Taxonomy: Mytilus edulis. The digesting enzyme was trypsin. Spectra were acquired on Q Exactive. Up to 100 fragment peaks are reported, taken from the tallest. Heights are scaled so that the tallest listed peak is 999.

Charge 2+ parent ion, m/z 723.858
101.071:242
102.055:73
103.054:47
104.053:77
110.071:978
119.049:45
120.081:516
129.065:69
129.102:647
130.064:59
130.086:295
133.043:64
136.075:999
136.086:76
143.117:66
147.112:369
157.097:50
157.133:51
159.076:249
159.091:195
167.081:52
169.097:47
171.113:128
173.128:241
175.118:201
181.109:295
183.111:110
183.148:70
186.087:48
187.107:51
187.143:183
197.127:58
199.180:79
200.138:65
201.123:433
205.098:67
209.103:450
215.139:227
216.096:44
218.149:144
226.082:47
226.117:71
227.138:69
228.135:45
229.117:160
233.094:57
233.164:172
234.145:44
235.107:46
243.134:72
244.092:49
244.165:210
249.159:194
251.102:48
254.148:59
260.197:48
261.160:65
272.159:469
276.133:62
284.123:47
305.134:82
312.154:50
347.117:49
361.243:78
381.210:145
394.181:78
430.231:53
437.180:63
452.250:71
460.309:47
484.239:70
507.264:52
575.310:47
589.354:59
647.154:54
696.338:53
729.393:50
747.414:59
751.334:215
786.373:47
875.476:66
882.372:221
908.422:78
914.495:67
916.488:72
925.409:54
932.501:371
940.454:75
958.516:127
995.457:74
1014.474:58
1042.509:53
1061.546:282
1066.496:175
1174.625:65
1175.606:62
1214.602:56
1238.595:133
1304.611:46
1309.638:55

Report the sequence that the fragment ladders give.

The 2+ precursor ion, m/z 723.858, has neutral mass 1445.701 Da.

Here is the y series, read from the C-terminus and starting from water plus a proton (19.018):
y1 147.112: +128.094 = K
y2 218.149: +71.037 = A
y3 381.210: +163.061 = Y
y4 452.250: +71.040 = A
y 1238.595: +786.345 = a gap, not read here
y 1309.638: +71.043 = A
Last y ion to MH+: 137.07 = H

b-ion series, N-terminus onward, starting at 1.007 (a proton):
b2 209.103: +208.096 = possibly A + H (order not shown)
b4 394.181: +185.078 = possibly A + N, or G + Q (order not shown)
b5 507.264: +113.083 = L/I
b7 751.334: +244.070 = possibly D + E, or M(+15.99) + P (order not shown)
b8 882.372: +131.038 = M
b9 995.457: +113.085 = L/I
b10 1066.496: +71.039 = A
Final b -> MH+ less water: 362.20 = a gap, not read here

Partial sequence: HA{185.078}L{244.070}MLAYAK. Each L may be isoleucine.

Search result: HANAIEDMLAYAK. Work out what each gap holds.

185.078 Da is NA, whose residues add up to 185.080.
244.070 Da is ED, whose residues add up to 244.070.
Its calculated mass is 1445.697 Da, and the precursor gives 1445.701.

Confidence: 99%
Marked peaks:
  102.055 E immonium
  104.053 M immonium
  110.071 H immonium
  129.102 y1-18
  130.086 y1-17
  136.075 Y immonium
  147.112 y1
  181.109 a2
  200.138 y2-18
  201.123 y2-17
  209.103 b2
  218.149 y2
  305.134 b3-18
  381.210 y3
  394.181 b4
  452.250 y4
  507.264 b5
  751.334 b7
  882.372 b8
  995.457 b9
  1066.496 b10
  1238.595 y11
  1309.638 y12